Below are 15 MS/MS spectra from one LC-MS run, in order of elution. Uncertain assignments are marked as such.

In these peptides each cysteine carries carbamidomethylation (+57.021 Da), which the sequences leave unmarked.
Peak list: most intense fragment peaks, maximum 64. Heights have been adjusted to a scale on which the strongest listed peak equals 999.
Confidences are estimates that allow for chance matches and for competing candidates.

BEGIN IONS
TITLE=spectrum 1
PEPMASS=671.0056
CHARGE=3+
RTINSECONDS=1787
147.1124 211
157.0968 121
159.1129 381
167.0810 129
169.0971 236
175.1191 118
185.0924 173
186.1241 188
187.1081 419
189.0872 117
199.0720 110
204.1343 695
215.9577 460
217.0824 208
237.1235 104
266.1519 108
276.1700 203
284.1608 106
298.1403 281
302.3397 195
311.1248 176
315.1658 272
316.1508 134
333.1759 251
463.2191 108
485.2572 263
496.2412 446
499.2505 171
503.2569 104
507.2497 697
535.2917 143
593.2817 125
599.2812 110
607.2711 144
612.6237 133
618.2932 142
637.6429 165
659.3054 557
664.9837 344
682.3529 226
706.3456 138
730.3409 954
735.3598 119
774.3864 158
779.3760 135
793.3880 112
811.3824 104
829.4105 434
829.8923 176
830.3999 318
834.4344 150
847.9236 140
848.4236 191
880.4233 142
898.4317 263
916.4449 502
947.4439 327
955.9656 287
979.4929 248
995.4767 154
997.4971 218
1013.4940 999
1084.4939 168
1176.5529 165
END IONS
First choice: VSEFKDKYPSVAYYEGK with an M+1 precursor
Estimated probability: 85%
Could also be: none found
Ions assigned:
147.11,y1
157.10,int. PS-CO
159.11,a2
167.08,int. PS-H2O
169.10,b2-H2O
185.09,int. PS
186.12,y2-H2O
187.11,b2
189.09,int. SE-CO
199.07,int. SE-H2O
204.13,y2
217.08,int. SE
266.15,int. PSV-H2O
276.17,int. FK
284.16,int. PSV
298.14,b3-H2O
315.17,y3-H2O
316.15,b3
333.18,y3
463.22,b4
496.24,y4
499.25,b8 2+
507.25,y9 2+
535.29,int. KDKY
637.64,y16 3+
659.31,y5
664.98,precursor-NH3 3+
706.35,b6
730.34,y6
774.39,y13 2+
829.41,y7
830.40,b14-H2O 2+
834.43,b7
847.92,y14 2+
848.42,y14 2+ isotope
898.43,y8-H2O
916.44,y8
947.44,y16-NH3 2+
955.97,y16 2+
979.49,b8-H2O
995.48,y9-H2O
997.50,b8
1013.49,y9
1176.55,y10

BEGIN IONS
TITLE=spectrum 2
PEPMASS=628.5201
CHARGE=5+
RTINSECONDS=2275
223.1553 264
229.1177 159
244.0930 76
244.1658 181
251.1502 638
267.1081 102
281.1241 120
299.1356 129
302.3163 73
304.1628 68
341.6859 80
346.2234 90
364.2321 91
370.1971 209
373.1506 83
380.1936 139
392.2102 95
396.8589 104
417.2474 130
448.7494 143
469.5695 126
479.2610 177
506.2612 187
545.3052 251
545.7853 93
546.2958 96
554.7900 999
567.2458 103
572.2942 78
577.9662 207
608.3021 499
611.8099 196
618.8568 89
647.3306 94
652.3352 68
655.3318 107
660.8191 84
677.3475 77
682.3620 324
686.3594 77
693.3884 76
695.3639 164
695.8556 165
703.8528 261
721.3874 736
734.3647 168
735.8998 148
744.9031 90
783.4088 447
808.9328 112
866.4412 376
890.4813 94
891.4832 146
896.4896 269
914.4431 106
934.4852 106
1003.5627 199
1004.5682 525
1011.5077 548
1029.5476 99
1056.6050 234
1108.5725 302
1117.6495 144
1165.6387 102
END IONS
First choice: DILHELPPIHHSVQDPSNPDITHQIER with an M+1 precursor
Estimated probability: 99%
Could also be: none found
Ions assigned:
223.16,int. LH-CO
229.12,b2
244.09,int. QD
251.15,int. LH
267.11,int. HE
281.12,int. PSN-H2O
299.14,int. PSN
304.16,y2
341.69,y5 2+
364.23,int. ILH
370.20,y9 3+
380.19,int. LHE
392.21,y6 2+
417.25,y3
448.75,y7 2+
469.57,y12 3+
479.26,b4
506.26,y8 2+
545.31,y4
545.79,y9-H2O 2+
554.79,y9 2+
572.29,int. PIHHS
577.97,b15 3+
608.30,b5
611.81,y10 2+
655.33,y11 2+
677.35,b18 3+
682.36,y5
686.36,b12-H2O 2+
693.39,a6
695.36,b12 2+
703.85,y12 2+
721.39,b6
735.90,b13-H2O 2+
744.90,b13 2+
783.41,y6
808.93,b14 2+
866.44,b15 2+
896.49,y7
1011.51,y8
1108.57,y9
1165.64,b10

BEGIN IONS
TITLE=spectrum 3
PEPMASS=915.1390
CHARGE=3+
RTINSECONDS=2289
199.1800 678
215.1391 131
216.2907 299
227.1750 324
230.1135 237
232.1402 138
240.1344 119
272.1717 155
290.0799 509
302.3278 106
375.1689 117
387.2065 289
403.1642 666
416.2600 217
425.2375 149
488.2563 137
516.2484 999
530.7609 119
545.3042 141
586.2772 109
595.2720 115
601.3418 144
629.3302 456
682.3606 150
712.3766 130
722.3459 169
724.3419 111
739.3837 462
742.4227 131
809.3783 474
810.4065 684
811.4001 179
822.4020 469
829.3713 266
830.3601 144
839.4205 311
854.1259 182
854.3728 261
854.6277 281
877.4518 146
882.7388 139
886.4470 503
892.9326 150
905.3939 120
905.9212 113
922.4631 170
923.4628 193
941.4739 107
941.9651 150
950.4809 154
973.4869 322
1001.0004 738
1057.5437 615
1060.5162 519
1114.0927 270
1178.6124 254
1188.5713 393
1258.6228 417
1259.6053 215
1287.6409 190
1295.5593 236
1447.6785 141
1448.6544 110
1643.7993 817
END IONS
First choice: IICEIITQKPVCVQSYAGHEALGR with an M+1 precursor
Estimated probability: 99%
Could also be: none found
Ions assigned:
199.18,a2
215.14,int. IT
227.18,b2
230.11,int. TQ
232.14,y2
290.08,int. CE
387.21,b3
403.16,int. ICE
416.26,y4
488.26,a4
516.25,b4
530.76,y10 2+
545.30,y5
586.28,y11-NH3 2+
601.34,a5
629.33,b5
682.36,y6
724.34,y13 2+
739.38,y7
742.42,b6
822.40,y15 2+
839.42,y22 3+
877.45,y16-H2O 2+
886.45,y16 2+
941.47,y17-H2O 2+
941.97,y17-NH3 2+
950.48,y17 2+
973.49,y9
1001.00,y18 2+
1057.54,y19 2+
1060.52,y10
1114.09,y20 2+
1178.61,y21 2+
1188.57,y11
1258.62,y22 2+
1287.64,y12
1447.68,y13
1643.80,y15

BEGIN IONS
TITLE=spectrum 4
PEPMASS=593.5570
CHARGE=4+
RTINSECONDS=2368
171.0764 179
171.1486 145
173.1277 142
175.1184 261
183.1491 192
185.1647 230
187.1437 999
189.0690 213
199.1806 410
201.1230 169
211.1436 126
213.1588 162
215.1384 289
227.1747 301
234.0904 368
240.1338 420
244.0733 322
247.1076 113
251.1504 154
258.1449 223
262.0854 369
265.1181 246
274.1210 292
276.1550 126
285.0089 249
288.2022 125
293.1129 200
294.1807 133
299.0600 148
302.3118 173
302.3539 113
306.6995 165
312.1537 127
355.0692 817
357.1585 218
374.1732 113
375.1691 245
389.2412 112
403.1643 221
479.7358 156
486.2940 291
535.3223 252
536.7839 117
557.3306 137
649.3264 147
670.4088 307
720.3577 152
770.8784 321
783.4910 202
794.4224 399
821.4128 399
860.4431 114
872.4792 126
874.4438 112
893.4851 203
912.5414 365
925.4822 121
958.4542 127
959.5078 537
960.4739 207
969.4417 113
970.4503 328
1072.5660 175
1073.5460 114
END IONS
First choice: CTIVVEKPLGSDLHTAMELEK with an M+1 precursor
Estimated probability: 90%
Could also be: none found
Ions assigned:
234.09,a2
244.07,b2-H2O
258.14,y2-H2O
262.09,b2
276.16,y2
357.16,b3-H2O
374.17,int. MEL
375.17,b3
389.24,y3
479.74,y8 2+
649.33,y5
720.36,y6
770.88,y14 2+
821.41,y7
958.45,y8

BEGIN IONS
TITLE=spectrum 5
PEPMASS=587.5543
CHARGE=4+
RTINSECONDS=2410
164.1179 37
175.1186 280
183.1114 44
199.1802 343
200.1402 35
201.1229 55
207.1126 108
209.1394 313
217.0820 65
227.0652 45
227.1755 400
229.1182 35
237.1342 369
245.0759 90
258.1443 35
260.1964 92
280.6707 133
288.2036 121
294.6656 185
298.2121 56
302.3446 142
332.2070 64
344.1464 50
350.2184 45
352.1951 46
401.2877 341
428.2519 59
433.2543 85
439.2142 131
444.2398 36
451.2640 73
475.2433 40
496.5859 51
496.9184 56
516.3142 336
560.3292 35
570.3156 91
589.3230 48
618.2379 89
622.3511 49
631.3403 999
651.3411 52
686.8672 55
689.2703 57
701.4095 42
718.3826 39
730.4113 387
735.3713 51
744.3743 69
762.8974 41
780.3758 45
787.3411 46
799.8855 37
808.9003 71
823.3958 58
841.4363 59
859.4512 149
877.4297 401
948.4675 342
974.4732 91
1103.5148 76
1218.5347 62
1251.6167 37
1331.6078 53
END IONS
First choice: HVLTHIGEKLDEDEVDDLLR with an M+1 precursor
Estimated probability: 99%
Could also be: none found
Ions assigned:
175.12,y1
199.18,int. LL-CO
201.12,int. LD-CO
209.14,a2
217.08,int. DE-CO
227.07,int. DE-H2O
227.18,int. LL
229.12,int. LD
237.13,b2
245.08,int. DE
258.14,int. EK
288.20,y2
294.67,b5 2+
332.21,b3-H2O
344.15,int. DEV
350.22,b3
352.20,int. LTH
401.29,y3
428.25,int. IGEK
433.25,b4-H2O
444.24,b8 2+
451.26,b4
496.59,b13 3+
496.92,b13 3+ isotope
516.31,y4
570.32,b5-H2O
622.35,b11 2+
631.34,y5
686.87,b12 2+
701.41,b6
730.41,y6
735.37,b13-H2O 2+
744.37,b13 2+
799.89,b14-H2O 2+
808.90,b14 2+
823.40,y14 2+
841.44,y7-H2O
859.45,y7
948.47,y16 2+
974.47,y8
1103.51,y9
1218.53,y10
1331.61,y11

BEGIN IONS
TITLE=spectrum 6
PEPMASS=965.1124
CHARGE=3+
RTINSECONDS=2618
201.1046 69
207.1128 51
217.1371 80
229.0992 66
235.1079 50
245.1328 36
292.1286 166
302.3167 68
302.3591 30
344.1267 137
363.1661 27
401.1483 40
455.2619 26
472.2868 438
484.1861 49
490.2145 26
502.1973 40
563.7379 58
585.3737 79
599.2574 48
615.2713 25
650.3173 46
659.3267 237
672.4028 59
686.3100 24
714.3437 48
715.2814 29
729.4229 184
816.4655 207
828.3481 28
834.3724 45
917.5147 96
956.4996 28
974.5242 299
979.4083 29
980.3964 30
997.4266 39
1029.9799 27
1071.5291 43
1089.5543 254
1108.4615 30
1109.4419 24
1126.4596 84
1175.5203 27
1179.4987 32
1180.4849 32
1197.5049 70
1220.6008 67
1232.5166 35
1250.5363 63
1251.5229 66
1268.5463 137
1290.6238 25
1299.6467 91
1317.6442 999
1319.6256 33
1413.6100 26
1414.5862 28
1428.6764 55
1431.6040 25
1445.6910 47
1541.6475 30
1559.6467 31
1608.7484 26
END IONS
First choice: MIGDNTTTYEAAYQPM[+15.9949]DGTSGSLPSLR with an M+1 precursor
Estimated probability: 98%
Could also be: none found
Ions assigned:
207.11,int. AY-CO
217.14,a2
235.11,int. AY
245.13,b2
292.13,int. YQ
363.17,int. AYQ
455.26,y4-NH3
472.29,y4
585.37,y5
672.40,y6
729.42,y7
816.47,y8
834.37,b8
917.51,y9
956.50,y10-H2O
974.52,y10
979.41,b9-H2O
980.40,b9-NH3
997.43,b9
1029.98,y19 2+
1071.53,y11-H2O
1089.55,y11
1108.46,b10-H2O
1109.44,b10-NH3
1126.46,b10
1179.50,b11-H2O
1180.48,b11-NH3
1197.50,b11
1250.54,b12-H2O
1251.52,b12-NH3
1268.55,b12
1413.61,b13-H2O
1414.59,b13-NH3
1431.60,b13
1541.65,b14-H2O
1559.65,b14

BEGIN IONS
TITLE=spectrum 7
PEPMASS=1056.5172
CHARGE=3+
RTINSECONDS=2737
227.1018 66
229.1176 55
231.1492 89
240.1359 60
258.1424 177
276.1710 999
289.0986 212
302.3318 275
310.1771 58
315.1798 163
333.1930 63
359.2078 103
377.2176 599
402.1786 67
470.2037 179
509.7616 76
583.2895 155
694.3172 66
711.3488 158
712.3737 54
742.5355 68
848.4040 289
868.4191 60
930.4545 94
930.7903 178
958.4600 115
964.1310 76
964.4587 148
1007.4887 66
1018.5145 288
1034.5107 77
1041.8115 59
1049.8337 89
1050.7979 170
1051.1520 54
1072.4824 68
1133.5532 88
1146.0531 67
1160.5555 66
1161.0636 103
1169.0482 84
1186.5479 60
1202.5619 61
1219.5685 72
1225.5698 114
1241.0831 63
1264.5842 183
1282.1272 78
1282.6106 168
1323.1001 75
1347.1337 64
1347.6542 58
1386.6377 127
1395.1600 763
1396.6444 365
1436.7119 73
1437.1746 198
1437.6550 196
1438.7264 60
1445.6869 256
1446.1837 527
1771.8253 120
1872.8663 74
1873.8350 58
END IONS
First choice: FKTPELLFRPELNNSDMDGIHQLCYK with an M+2 precursor
Estimated probability: 80%
Could also be: FKTPELLFRPELN[+0.9840]NSDMDGIHQLCYK with an M+1 precursor 10%; FKTPELLFRPELNN[+0.9840]SDMDGIHQLCYK with an M+1 precursor 5%
A deamidated peptide is hard to tell from a heavier isotope of the unmodified one.
Ions assigned for the first candidate:
227.10,int. PE
276.17,b2
310.18,y2
359.21,b3-H2O
377.22,b3
402.18,int. QLC
470.20,y3
509.76,y8 2+
583.29,y4
694.32,y5-NH3
711.35,y5
848.40,y6
930.45,y23 3+
930.79,y23 3+ isotope
964.13,y24 3+
964.46,y24 3+ isotope
1018.51,y8
1049.83,precursor-H2O 3+
1133.55,y9
1169.05,y19 2+
1225.57,y20 2+
1264.58,y10
1282.13,y21 2+
1386.64,y23-NH3 2+
1395.16,y23 2+
1436.71,y24-H2O 2+
1437.17,y24-NH3 2+
1445.69,y24 2+
1446.18,y24 2+ isotope

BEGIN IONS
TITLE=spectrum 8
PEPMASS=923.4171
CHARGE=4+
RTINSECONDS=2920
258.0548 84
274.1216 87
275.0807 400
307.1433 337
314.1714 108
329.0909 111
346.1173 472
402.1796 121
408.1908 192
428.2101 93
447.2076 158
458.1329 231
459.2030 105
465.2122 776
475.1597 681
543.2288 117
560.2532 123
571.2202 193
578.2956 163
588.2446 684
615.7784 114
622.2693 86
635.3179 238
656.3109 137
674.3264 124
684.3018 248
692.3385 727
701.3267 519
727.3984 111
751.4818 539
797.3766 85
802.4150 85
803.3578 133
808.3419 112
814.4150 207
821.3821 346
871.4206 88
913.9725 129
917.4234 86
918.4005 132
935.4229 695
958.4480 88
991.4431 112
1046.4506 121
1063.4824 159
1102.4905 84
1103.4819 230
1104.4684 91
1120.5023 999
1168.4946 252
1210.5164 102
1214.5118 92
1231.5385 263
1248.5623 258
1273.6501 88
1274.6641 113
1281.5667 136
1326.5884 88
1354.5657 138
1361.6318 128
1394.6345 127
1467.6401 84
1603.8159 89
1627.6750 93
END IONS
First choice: CNAEIIIGSTDSVYSHYAWCLQGQNEGGIGTCK with an M+2 precursor
Estimated probability: 99%
Could also be: none found
Ions assigned:
258.05,b2-NH3
274.12,int. CL
275.08,b2
307.14,y2
314.17,int. AEI
329.09,b3-NH3
346.12,b3
402.18,int. CLQ
408.19,y3
428.21,int. NAEI
458.13,b4-NH3
459.20,int. CLQG
465.21,y4
475.16,b4
560.25,a5
571.22,b5-NH3
578.30,y5
588.24,b5
615.78,y12-H2O 2+
635.32,y6
674.33,y7-H2O
684.30,b6-NH3
692.34,y7
701.33,b6
814.42,b7
821.38,y8
935.42,y9
991.44,b18 2+
1046.45,y10-NH3
1063.48,y10
1102.49,y11-H2O
1103.48,y11-NH3
1120.50,y11
1231.54,y12-NH3
1248.56,y12

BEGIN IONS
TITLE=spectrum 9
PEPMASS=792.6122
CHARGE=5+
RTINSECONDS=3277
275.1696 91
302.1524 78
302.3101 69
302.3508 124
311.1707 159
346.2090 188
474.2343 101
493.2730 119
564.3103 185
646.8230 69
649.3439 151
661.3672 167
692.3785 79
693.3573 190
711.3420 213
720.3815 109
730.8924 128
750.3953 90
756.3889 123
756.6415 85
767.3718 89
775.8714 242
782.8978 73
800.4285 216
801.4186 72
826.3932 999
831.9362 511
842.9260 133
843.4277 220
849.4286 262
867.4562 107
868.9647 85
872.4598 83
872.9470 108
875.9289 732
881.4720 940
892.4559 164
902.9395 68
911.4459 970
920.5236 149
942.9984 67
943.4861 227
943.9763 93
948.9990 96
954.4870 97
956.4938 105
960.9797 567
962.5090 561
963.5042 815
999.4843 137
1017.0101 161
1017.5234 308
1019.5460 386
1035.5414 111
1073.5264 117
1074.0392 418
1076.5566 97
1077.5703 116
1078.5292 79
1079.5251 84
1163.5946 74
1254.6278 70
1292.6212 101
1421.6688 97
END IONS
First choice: GMIPHLAELPTKYPNVYLVAVTEEEQDKVEAFAQK with an M+1 precursor
Estimated probability: 99%
Could also be: none found
Ions assigned:
275.17,y2
302.15,b3
311.17,int. PNV
346.21,y3
474.23,int. YPNV
493.27,y4
564.31,y5
646.82,y11 2+
649.34,b6
661.37,int. PHLAEL
693.36,y6
711.34,y12 2+
720.38,b7
775.87,y13 2+
826.39,y14 2+
831.94,b15 2+
849.43,b8
872.46,b16-H2O 2+
872.95,b16-NH3 2+
875.93,y15 2+
881.47,b16 2+
902.94,y16-NH3 2+
911.45,y16 2+
920.52,y8
954.49,b17-NH3 2+
960.98,y17 2+
962.51,b9
963.50,b9 isotope
1017.52,y18 2+
1019.55,b18 2+
1035.54,y9
1163.59,y10
1421.67,y12

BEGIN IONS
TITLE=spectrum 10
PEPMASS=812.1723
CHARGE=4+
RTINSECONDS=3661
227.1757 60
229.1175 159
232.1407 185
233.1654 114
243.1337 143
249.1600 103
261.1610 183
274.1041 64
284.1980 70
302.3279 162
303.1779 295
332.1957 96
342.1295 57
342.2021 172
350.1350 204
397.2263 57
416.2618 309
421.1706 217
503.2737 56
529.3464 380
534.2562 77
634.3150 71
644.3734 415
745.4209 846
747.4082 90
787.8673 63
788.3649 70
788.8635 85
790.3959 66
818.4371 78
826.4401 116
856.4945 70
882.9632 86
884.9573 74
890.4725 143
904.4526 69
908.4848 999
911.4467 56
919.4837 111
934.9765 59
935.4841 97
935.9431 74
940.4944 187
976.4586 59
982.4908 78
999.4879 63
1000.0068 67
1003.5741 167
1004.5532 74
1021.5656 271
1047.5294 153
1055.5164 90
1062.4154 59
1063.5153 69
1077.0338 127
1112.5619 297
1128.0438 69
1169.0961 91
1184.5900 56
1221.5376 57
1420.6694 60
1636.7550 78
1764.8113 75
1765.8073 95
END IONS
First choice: LFAKPWLFPHLGEDLDTDGALYTDILAGR with an M+1 precursor
Estimated probability: 99%
Could also be: none found
Ions assigned:
227.18,int. IL
229.12,int. DL
232.14,y2
233.17,a2
261.16,b2
274.10,int. TDG
303.18,y3
332.20,b3
342.20,int. DIL
397.23,int. PWL
416.26,y4
529.35,y5
644.37,y6
745.42,y7
826.44,b14 2+
856.49,b7
882.96,b15 2+
890.47,y8-H2O
908.48,y8
940.49,b16 2+
982.49,b17-NH3 2+
1003.57,b8
1004.55,y9-NH3
1021.57,y9
1077.03,b19 2+
1112.56,b20 2+
1169.10,b21 2+

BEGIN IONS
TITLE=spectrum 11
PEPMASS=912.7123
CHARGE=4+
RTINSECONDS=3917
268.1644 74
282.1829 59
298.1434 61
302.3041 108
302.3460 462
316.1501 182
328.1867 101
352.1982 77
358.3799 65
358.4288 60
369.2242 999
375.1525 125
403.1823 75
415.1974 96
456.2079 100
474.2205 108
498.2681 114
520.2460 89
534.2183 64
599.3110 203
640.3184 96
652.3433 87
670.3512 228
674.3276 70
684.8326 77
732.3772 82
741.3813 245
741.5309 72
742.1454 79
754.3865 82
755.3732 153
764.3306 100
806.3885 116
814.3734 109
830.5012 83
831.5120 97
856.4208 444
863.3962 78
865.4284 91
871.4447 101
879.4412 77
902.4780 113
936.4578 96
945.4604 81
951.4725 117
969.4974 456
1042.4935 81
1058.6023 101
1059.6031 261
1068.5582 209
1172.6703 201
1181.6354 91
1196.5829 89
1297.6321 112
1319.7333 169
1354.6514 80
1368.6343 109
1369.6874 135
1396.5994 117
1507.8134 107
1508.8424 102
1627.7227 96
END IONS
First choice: SATDVLSSLHNATASGDFLGPSFTSLVLDAATEPPR with an M+3 precursor
Estimated probability: 90%
Could also be: none found
Ions assigned:
268.16,int. LGP
316.15,int. TDV
328.19,int. DVL
352.20,y3-NH3
369.22,y3
375.15,b4
456.21,b5-H2O
474.22,b5
498.27,y4
599.31,y5
640.32,b13-H2O 2+
652.34,y6-H2O
670.35,y6
674.33,b7
684.83,b14 2+
741.38,y7
814.37,b17 2+
856.42,y8
879.44,y17 2+
951.47,y9-H2O
969.50,y9
1068.56,y10
1181.64,y11
1196.58,b12
1297.63,b13
1627.72,b17

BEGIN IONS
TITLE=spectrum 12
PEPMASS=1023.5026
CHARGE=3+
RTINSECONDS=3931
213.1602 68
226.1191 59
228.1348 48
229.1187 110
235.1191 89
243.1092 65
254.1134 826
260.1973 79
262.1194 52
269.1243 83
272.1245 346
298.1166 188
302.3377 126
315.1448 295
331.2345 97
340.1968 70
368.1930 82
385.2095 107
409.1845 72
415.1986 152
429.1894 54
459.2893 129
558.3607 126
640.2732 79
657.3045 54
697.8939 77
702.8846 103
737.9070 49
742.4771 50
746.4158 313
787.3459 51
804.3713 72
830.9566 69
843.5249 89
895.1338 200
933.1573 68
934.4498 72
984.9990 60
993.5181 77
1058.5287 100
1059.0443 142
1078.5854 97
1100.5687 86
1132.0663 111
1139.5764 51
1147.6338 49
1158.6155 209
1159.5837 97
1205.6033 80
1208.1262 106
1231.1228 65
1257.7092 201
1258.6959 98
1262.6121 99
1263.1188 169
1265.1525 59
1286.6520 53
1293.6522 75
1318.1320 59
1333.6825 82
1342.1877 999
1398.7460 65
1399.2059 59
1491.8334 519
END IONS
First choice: DLWQNFFFM[+15.9949]CGIPHGSGNVTAIVQALK with an M+2 precursor
Estimated probability: 95%
Could also be: none found
Ions assigned:
229.12,b2
260.20,y2
331.23,y3
409.18,int. NFF
415.20,b3
429.19,int. WQN
459.29,y4
558.36,y5
640.27,b5-NH3
657.30,b5
697.89,y14 2+
737.91,y15-NH3 2+
742.48,y7
746.42,y15 2+
787.35,b6-NH3
804.37,b6
843.52,y8
985.00,y19 2+
1058.53,y20 2+
1132.07,y21 2+
1205.60,y22 2+
1257.71,y13
1262.61,y23 2+
1263.12,y23 2+ isotope
1318.13,y24-NH3 2+
1491.83,y15

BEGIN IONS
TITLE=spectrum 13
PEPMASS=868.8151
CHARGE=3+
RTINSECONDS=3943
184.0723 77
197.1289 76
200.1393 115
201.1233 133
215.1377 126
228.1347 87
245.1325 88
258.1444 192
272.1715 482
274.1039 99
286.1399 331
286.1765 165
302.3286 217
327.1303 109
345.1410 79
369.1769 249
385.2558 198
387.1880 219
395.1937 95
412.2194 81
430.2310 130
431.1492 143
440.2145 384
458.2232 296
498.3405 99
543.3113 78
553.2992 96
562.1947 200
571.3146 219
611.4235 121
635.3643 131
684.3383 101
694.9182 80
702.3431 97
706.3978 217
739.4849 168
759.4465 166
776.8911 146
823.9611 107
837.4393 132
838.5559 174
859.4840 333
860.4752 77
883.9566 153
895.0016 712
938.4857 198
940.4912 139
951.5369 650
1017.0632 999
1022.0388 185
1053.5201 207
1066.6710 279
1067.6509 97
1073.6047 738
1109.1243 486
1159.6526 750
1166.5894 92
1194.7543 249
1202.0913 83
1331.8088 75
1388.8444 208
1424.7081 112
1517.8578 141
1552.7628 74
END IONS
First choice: DGITALMIAAEEGHKDIVQLLIPR with an M+1 precursor
Estimated probability: 99%
Could also be: none found
Ions assigned:
197.13,int. IT-H2O
200.14,int. VQ-CO
215.14,int. IT
228.13,int. VQ
245.13,int. LM
258.14,a3
272.17,y2
286.14,b3
286.18,int. ITA
369.18,b4-H2O
385.26,y3
387.19,b4
430.23,a5
440.21,b5-H2O
458.22,b5
498.34,y4
543.31,a6
553.30,b6-H2O
571.31,b6
611.42,y5
684.34,b7-H2O
694.92,y12 2+
702.34,b7
739.48,y6
759.45,y13 2+
823.96,y14 2+
838.56,y7
859.48,y15 2+
895.00,y16 2+
951.54,y17 2+
1017.06,y18 2+
1066.67,y9
1073.60,y19 2+
1109.12,y20 2+
1159.65,y21 2+
1194.75,y10
1331.81,y11
1388.84,y12
1517.86,y13

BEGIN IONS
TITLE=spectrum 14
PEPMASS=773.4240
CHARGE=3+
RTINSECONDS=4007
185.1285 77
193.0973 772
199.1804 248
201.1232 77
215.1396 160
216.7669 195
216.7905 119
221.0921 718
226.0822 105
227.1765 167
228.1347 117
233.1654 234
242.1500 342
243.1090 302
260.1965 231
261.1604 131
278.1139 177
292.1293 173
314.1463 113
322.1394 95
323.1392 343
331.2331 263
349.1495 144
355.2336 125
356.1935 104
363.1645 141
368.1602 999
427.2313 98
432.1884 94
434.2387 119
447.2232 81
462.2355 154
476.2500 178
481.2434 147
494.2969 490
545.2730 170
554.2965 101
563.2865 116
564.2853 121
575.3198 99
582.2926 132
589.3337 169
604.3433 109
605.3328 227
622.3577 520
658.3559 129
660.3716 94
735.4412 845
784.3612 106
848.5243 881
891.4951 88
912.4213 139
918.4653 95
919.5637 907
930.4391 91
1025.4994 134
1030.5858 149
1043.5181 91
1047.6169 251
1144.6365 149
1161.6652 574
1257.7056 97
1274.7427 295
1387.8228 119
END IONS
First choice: GYFLTGYGALLNQALIQYALK with an M+1 precursor
Estimated probability: 99%
Could also be: none found
Ions assigned:
185.13,int. AL
193.10,a2
199.18,int. LL-CO
215.14,int. LT
221.09,b2
227.18,int. LL
228.13,int. LN
233.17,int. FL-CO
242.15,int. IQ
243.11,int. NQ
260.20,y2
261.16,int. FL
278.11,int. GYG
292.13,int. QY
314.15,int. NQA
322.14,int. TGY
331.23,y3
349.15,int. GYGA
355.23,int. LIQ
356.19,int. LNQ
363.16,int. QYA
368.16,b3
427.23,int. LNQA
476.25,int. IQYA
481.24,b4
494.30,y4
554.30,a5
564.29,b5-H2O
582.29,b5
605.33,y5-NH3
622.36,y5
735.44,y6
784.36,b7-H2O
848.52,y7
912.42,b9-H2O
919.56,y8
930.44,b9
1025.50,b10-H2O
1030.59,y9-NH3
1043.52,b10
1047.62,y9
1144.64,y10-NH3
1161.67,y10
1257.71,y11-NH3
1274.74,y11
1387.82,y12

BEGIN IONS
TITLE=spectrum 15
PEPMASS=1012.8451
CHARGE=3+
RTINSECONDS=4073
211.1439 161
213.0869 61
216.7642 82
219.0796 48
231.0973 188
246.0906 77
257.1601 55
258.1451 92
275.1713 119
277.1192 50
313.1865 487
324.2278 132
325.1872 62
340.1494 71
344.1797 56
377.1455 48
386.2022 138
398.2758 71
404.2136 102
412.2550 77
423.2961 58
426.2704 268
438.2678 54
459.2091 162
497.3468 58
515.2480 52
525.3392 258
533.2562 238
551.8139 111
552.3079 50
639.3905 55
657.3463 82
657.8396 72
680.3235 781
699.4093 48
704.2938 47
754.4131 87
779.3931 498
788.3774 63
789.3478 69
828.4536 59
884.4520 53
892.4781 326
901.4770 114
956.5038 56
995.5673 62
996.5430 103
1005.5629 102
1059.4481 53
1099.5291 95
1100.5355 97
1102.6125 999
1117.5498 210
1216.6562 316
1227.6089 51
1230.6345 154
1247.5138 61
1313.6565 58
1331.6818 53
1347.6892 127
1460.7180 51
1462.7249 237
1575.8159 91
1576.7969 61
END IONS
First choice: LAQLVNDFSEITELDMNPLLVFEEQK with an M+1 precursor
Estimated probability: 99%
Could also be: none found
Ions assigned:
211.14,int. PL
213.09,int. TE-H2O
231.10,int. TE
246.09,int. MN
257.16,y2-H2O
258.15,y2-NH3
275.17,y2
277.12,int. FE
313.19,b3
324.23,int. PLL
325.19,int. NPL
344.18,int. EIT
377.15,int. NDF
386.20,y3-H2O
398.28,a4
404.21,y3
412.26,int. AQLV
423.30,int. PLLV
426.27,b4
438.27,int. NPLL
459.21,int. TELD
497.35,a5
515.25,y4-H2O
525.34,b5
533.26,y4
551.81,y9 2+
680.32,y5
699.41,int. PLLVFE
754.41,b7
779.39,y6
884.45,b8-NH3
892.48,y7
901.48,b8
1005.56,y8
1102.61,y9
1117.55,b10
1216.66,y10
1230.63,b11
1331.68,b12
1347.69,y11
1460.72,b13
1462.72,y12
1575.82,y13

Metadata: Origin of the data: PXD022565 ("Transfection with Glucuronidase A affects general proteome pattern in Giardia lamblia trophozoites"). Sample source (organism): Giardia duodenalis assemblage B. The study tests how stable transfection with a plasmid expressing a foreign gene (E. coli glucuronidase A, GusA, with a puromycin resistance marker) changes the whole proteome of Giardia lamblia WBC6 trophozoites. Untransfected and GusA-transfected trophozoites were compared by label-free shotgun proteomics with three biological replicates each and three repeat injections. Sample conditions: strain: WBC6; material: trophozoites; genotype: wild type (untransfected); medium: modified TYI-S-33. Proteolysis was carried out with trypsin. Instrument used: Q Exactive HF. Fragmentation used: HCD.